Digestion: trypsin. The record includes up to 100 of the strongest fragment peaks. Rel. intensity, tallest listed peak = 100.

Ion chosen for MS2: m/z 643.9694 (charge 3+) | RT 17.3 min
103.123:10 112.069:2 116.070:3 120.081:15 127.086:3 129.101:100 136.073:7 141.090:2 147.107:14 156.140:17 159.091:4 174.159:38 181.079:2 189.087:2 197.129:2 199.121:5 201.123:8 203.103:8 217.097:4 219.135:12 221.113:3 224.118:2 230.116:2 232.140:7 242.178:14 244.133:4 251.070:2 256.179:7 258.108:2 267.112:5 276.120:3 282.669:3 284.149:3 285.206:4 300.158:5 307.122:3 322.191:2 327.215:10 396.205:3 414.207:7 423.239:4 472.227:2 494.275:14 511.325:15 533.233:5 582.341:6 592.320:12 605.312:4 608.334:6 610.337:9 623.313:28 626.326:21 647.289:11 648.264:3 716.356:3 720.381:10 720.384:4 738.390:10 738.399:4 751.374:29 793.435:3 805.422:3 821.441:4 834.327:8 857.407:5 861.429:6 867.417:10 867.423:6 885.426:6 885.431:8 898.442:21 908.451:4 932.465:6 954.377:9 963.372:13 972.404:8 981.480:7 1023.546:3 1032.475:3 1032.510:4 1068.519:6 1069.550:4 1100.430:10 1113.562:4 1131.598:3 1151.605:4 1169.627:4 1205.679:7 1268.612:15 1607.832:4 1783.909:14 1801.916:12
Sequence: EQRPVQM[+15.9949]M[+15.9949]FQEATFR, 99%
Calculated monoisotopic mass: 1928.8873 Da
Error: -0.5 ppm
Explained intensity: 27%
Backbone bonds with an ion: 11 of 14
Neutral mass: 1928.886 Da
Order not shown by the fragments: E1-Q2, P4-V5, F14-R15
Ions assigned: y2 = 322.191, y3 = 423.239, y4 = 494.275, y5 = 623.313, y6 = 751.374, y7 = 898.442, b2 = 258.108, b3 = 414.207, b5 = 610.337, b6 = 738.390, b7 = 885.426, b8 = 1032.475, y5-H2O = 605.312, y8-CH4SO = 981.480, b3-H2O = 396.205, b5-H2O = 592.320, b6-H2O = 720.381, b7-H2O = 867.417, a2 = 230.116, a5 = 582.341, internal PVQM[+15.9949] = 472.227, F immonium = 120.081